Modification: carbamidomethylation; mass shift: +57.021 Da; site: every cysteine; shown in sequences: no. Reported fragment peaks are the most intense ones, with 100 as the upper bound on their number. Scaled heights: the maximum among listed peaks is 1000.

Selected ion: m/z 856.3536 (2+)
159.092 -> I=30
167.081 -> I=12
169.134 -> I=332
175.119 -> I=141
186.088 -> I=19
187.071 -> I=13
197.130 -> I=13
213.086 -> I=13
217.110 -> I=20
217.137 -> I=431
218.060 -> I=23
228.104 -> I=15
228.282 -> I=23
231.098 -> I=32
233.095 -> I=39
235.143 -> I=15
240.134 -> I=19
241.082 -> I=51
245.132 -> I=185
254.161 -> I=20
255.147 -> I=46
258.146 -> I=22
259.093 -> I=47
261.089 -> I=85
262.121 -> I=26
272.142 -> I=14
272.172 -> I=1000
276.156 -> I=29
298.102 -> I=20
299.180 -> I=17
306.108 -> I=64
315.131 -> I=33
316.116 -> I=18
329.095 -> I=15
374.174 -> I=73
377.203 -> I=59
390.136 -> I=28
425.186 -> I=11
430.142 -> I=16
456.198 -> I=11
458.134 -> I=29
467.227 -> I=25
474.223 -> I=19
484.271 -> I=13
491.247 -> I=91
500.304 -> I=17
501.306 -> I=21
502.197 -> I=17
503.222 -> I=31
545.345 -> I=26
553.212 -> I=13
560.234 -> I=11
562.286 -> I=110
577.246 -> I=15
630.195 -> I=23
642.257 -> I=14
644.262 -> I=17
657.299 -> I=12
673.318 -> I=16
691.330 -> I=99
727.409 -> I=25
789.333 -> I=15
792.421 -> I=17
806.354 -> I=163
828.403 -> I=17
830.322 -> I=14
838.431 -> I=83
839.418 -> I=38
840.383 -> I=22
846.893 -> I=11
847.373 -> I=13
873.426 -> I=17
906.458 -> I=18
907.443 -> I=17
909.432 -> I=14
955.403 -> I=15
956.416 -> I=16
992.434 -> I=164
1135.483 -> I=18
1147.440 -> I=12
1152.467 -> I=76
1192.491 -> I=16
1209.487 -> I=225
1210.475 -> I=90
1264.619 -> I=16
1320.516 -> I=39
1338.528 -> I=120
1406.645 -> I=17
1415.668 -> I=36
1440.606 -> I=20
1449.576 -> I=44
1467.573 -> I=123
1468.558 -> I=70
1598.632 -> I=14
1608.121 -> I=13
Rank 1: LMEEGCWDEANTEK
Confidence in the match: very strong
Modified residues: only the fixed ones
Error: +3.6 ppm
Explained intensity: 48%
Bond coverage: 11 of 13
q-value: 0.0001
Observed mass: 1710.693 Da
Stretches of unproven order: L1-M2, E13-K14
Peak annotations:
* 159.092 = imm(W)
* 186.088 = int. AN
* 187.071 = int. EG
* 213.086 = int. TE-H2O
* 217.137 = a2+
* 218.060 = int. GC
* 231.098 = int. TE
* 233.095 = int. ME-CO
* 241.082 = int. EE-H2O
* 245.132 = b2+
* 258.146 = y2-H2O+
* 259.093 = int. EE
* 261.089 = int. ME
* 276.156 = y2+
* 298.102 = int. EEG-H2O
* 315.131 = int. EAN
* 316.116 = int. EEG
* 374.174 = b3+
* 377.203 = y3+
* 390.136 = int. MEE
* 474.223 = y4-NH3+
* 491.247 = y4+
* 502.197 = int. WDEA
* 503.222 = b4+
* 560.234 = b5+
* 562.286 = y5+
* 673.318 = y6-H2O+
* 691.330 = y6+
* 789.333 = y7-NH3+
* 806.354 = y7+
* 992.434 = y8+
* 1152.467 = y9+
* 1209.487 = y10+
* 1320.516 = y11-H2O+
* 1338.528 = y11+
* 1467.573 = y12+

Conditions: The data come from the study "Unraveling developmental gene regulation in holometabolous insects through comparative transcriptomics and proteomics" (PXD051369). Taxon: Bombyx mori. Experimental condition: material: whole animal; time: egg, freshly laid (white); stage: egg. Protein digestion was performed with trypsin. The fragmentation method was HCD, and the measurements were made on Orbitrap Exploris 480.